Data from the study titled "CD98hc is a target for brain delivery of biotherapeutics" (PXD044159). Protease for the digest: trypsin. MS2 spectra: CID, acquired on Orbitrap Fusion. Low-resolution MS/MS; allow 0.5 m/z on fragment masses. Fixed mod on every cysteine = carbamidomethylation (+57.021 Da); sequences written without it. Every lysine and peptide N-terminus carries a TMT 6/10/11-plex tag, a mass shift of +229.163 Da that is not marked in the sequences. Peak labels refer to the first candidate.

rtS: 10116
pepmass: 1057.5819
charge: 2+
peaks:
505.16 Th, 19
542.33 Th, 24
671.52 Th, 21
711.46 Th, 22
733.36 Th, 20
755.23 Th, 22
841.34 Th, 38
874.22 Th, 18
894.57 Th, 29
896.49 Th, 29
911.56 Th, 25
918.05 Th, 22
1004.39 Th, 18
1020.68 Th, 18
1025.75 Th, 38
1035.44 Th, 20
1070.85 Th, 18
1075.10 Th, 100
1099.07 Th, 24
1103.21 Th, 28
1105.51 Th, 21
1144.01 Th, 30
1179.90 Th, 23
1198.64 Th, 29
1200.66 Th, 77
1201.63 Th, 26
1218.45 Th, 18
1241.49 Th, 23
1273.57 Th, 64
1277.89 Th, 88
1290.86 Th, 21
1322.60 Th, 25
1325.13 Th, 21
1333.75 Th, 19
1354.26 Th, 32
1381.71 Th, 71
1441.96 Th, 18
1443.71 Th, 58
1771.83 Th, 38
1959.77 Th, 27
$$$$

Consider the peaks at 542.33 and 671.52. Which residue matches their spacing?
Gap: 129.19 | Match: glutamate (E) | Residue mass: 129.04

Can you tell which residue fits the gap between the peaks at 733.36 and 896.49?
Between the peaks lies a gap of 163.13, matching tyrosine (Y), for which the residue mass is 163.06.

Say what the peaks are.
733.36,y6
896.49,y7
505.16,y8²⁺
1273.57,y10
1443.71,y12
1771.83,y15
542.33,b3
671.52,b4
841.34,b6
1004.39,b7
1105.51,b8
1381.71,b10
711.46,b5-NH3
1200.66,b9-H2O

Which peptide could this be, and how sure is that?
LAQEGIYTLYPFINSR [confident, 99%]

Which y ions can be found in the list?
y6, y7, y8, y10, y12 and y15.

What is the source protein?
RNA cytosine C(5)-methyltransferase NSUN2 (NSUN2, Q08J23), residues 603 to 618.